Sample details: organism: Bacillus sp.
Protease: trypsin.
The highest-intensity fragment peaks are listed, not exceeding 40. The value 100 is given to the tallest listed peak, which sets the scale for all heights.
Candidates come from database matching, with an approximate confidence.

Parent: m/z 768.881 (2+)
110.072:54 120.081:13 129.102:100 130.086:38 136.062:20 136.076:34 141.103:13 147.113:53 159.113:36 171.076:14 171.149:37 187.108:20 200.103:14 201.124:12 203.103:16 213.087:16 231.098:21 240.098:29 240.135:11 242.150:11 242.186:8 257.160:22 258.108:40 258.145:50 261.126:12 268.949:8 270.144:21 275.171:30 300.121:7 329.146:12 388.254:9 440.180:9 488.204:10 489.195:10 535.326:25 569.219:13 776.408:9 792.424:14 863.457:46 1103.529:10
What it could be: {"VSTEQEAQEFIQK": "99%"}
Elemental formula: C66H105N17O25
Calculated monoisotopic mass: 1535.7468 Da
Bonds covered: 7 of 12
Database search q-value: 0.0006
Measured neutral mass: 1535.747 Da
Order taken from the database: V1-S2, T3-E6, Q8-E9
Fragment matches:
110.072 54 n/a
120.081 13 Imm-F
129.102 100 y_1-H2O
130.086 38 y_1-NH3
136.062 20 n/a
136.076 34 n/a
141.103 13 n/a
147.113 53 y_1
159.113 36 a_2
171.076 14 n/a
171.149 37 n/a
187.108 20 b_2
200.103 14 n/a
201.124 12 n/a
203.103 16 n/a
213.087 16 n/a
231.098 21 n/a
240.098 29 n/a
240.135 11 n/a
242.150 11 n/a
242.186 8 n/a
257.160 22 y_2-H2O
258.108 40 n/a
258.145 50 y_2-NH3
261.126 12 n/a
268.949 8 n/a
270.144 21 b_3-H2O
275.171 30 y_2
300.121 7 n/a
329.146 12 internal-QEA
388.254 9 y_3
440.180 9 n/a
488.204 10 n/a
489.195 10 n/a
535.326 25 y_4
569.219 13 n/a
776.408 9 n/a
792.424 14 y_6
863.457 46 y_7
1103.529 10 y_9-NH3